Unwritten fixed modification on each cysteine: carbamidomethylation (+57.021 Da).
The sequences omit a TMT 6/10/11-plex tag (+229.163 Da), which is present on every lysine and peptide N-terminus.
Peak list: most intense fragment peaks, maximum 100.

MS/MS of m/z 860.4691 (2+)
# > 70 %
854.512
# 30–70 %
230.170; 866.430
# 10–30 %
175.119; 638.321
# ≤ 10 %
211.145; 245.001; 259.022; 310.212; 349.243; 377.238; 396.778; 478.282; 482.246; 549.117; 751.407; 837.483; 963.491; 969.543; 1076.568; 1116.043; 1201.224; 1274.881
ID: FTCIDPIVLQER (high)
Modifications: only the fixed ones | Calculated mass: 1718.9228 Da | Bond coverage: 8 of 11 | Source protein: 1-phosphatidylinositol 3-phosphate 5-kinase (PIKFYVE, Q9Y2I7) | Protein positions: 721-732 | Measured neutral mass: 1718.924 Da | Residues whose order the peaks leave open: V8-E11
Peak labels:
175.119 y1 +R
854.512 y7
969.543 y8 +D
377.238 b1 +F
478.282 b2 +T
638.321 b3 +C
751.407 b4 +I
866.430 b5 +D
963.491 b6 +P
1076.568 b7 +I
837.483 y7-NH3
349.243 a1
211.145 internal-PI
310.212 internal-PIV
230.170 intact tag

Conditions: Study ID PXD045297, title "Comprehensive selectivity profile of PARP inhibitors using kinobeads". Taxon: Homo sapiens. Recorded for this sample: material: lysate mix of HEK293, K-562, HepG2 cells and placenta; method: kinobeads pull-down, TMT labelled. The proteins underwent trypsin digestion.